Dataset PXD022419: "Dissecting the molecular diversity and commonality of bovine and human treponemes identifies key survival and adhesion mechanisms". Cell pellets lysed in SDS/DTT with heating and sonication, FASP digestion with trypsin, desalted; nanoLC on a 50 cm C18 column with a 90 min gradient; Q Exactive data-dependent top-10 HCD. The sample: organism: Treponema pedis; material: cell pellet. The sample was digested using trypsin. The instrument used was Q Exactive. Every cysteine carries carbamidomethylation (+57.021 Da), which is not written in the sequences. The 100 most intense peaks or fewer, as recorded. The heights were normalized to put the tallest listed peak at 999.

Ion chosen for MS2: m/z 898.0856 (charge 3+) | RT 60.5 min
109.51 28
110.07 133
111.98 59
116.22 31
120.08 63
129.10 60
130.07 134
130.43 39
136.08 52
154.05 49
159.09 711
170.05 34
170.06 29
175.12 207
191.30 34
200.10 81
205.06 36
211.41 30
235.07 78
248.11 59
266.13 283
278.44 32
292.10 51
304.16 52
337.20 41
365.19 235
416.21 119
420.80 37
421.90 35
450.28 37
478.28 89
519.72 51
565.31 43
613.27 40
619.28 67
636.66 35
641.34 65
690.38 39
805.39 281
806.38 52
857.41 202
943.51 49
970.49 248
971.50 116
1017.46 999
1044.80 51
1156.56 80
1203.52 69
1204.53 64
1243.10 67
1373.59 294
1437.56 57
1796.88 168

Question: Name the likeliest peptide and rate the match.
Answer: GAHVLYTDIWVSM(+15.99)GEPDSVWEER
Match confidence: very strong
Competing matches: none

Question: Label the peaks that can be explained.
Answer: immonium H 110.07, immonium Y 136.08, immonium W 159.09, y1 175.12, int(M(+15.99)G) 205.06, int(SM(+15.99)) 235.07, b3-H2O 248.11, b3 266.13, int(SM(+15.99)G) 292.10, y2 304.16, b4 365.19, a5 450.28, b5 478.28, y4 619.28, b6 641.34, y6 805.39, b8 857.41, b9 970.49, y8 1017.46, b10 1156.56, y10 1203.52, y12-CH4SO 1373.59